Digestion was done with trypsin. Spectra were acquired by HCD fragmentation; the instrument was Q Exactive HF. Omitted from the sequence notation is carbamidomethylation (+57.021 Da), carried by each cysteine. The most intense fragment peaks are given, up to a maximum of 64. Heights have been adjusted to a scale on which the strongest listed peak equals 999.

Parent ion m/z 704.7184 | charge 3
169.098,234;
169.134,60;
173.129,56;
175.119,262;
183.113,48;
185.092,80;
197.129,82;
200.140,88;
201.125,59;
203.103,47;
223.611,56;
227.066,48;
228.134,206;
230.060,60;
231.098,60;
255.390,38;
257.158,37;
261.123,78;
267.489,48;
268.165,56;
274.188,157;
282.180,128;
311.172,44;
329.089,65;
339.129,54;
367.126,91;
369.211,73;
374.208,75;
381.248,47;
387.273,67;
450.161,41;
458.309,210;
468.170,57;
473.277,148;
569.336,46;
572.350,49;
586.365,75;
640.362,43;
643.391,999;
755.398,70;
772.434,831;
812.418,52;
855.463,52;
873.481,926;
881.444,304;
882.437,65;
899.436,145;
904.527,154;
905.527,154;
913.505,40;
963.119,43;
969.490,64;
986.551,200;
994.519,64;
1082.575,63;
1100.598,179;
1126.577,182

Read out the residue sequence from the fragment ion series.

A neutral mass of 2111.133 Da follows from the precursor at m/z 704.7184 with charge 3+.

y ladder as read from the C-terminus, with water plus a proton (19.018) as the base:
y1 175.119: +156.101 = R
y2 274.188: +99.069 = V
y3 387.273: +113.085 = L/I
y4 458.309: +71.036 = A
y5 586.365: +128.056 = Q
y6 643.391: +57.026 = G
y7 772.434: +129.043 = E
y8 873.481: +101.047 = T
y9 986.551: +113.070 = L/I
y10 1100.598: +114.047 = N
From the last y ion to the intact peptide (MH+): 1011.54 = an open gap

b series, read from the N-terminus, starting from a proton (1.007):
b2 197.129: +196.122 = tentatively P + V, order unknown
b3 268.165: +71.036 = A
b4 381.248: +113.083 = L/I
b6 569.336: +188.088 = tentatively S + T, order unknown
b7 640.362: +71.026 = A
b8 755.398: +115.036 = D
b9 812.418: +57.020 = G
b10 899.436: +87.018 = S
b12 1126.577: +227.141 = tentatively A + R, or L/I + N, or Q + V, order unknown

From b 899.436, y 1100.598 and the neutral mass: 113.11 = L/I

Putting the steps together: <196.122>AL<188.088>ADGSLNLTEGQALVR. This is not a full sequence. L = Leu or Ile.

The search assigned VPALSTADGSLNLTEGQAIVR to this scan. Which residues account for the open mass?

The gap of 196.122 is VP, calculated 196.121.
The gap of 188.088 is ST, calculated 188.080.
Total: 2111.122 Da calculated, 2111.133 Da from the precursor.

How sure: 99%
Fragment ions: {"y6+": 643.391, "y8+": 873.481, "y7+": 772.434, "b10-H2O+": 881.444, "y1+": 175.119, "int. PA": 169.098, "y4+": 458.309, "int. LN": 228.134, "y9+": 986.551, "b12+": 1126.577, "y10+": 1100.598, "y2+": 274.188, "b10+": 899.436, "int. PAL": 282.180, "int. LN-CO": 200.140, "b2+": 197.129, "y5+": 586.365, "int. PALS": 369.211, "b8+": 755.398, "y3+": 387.273, "b11-H2O+": 994.519, "int. TE": 231.098, "a2+": 169.134, "int. LS": 201.125, "int. LS-CO": 173.129, "b3+": 268.165, "b9+": 812.418, "y8-H2O+": 855.463, "int. LS-H2O": 183.113, "b4+": 381.248, "int. TE-CO": 203.103, "b6+": 569.336, "b7+": 640.362, "y2-NH3+": 257.158}